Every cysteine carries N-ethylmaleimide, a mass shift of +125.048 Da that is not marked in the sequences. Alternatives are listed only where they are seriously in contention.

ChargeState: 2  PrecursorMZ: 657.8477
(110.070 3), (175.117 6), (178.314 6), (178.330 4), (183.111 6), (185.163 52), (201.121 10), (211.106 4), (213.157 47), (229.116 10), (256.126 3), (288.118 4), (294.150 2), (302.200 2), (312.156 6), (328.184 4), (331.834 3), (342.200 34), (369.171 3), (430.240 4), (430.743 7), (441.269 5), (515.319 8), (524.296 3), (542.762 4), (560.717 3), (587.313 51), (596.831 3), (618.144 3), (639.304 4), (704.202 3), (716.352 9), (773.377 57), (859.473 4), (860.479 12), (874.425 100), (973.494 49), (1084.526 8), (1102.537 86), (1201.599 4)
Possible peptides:
#1 IVEVTGQ(deam)PESVR - high
Mods: deamidation on Q7
Formula: C56H95N15O21
Bond coverage: 8 of 11
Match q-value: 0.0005
Observed mass: 1313.681 Da
Order taken from the database: P8-V11
Identified fragments:
175.117	y1+
183.111	internal-VT-H2O
185.163	a2+
201.121	internal-VT
211.106	internal-VE-H2O
213.157	b2+
229.116	internal-VE
288.118	internal-TGQ(deam)
328.184	internal-VEV
342.200	b3+
441.269	b4+
542.762	y10-H2O++
587.313	y5+
716.352	y6+
773.377	y7+
874.425	y8+
973.494	y9+
1084.526	y10-H2O+
1102.537	y10+
1201.599	y11+

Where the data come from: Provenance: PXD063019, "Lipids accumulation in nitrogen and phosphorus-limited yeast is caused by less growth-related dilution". Species in the dataset: Yarrowia lipolytica and Rhodotorula toruloides. Sample conditions: strain: IFO0880; material: cells; method: label-free data-dependent acquisition, Orbitrap Fusion Lumos. Peptides were produced with trypsin as the protease. The fragmentation method was HCD.